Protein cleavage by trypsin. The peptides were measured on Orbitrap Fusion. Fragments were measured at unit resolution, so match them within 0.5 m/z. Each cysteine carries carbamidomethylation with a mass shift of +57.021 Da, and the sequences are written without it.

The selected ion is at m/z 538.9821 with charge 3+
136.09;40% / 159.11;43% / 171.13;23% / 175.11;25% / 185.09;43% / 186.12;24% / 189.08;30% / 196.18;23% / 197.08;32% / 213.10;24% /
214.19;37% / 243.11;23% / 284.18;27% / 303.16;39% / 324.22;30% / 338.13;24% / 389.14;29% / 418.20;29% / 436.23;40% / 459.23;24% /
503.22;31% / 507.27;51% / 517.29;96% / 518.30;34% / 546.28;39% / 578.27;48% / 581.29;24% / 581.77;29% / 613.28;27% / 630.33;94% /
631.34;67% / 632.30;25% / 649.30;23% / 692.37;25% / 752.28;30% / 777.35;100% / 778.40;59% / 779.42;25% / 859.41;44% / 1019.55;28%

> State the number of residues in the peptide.
The peptide has 14 residues.

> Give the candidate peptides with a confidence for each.
QLVLAANQFIVDRK
Estimated probability: 0.99

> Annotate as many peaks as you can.
- y(6), 777.35
- y(4), 517.29
- y(5), 630.33
- y(6) M+1, 778.40
- b(5)-H2O, 507.27
- b(4)-H2O, 436.23
- y(9)^2, 546.28
- y(2), 303.16
- a(2), 214.19
- y(4) M+1, 518.30
- b(3)-NH3, 324.22
- y(3), 418.20
- y(6)^2, 389.14
- y(10)^2, 581.77
- y(8), 1019.55
- y(5)-NH3, 613.28
- b(7)-H2O, 692.37
- b(3)^2, 171.13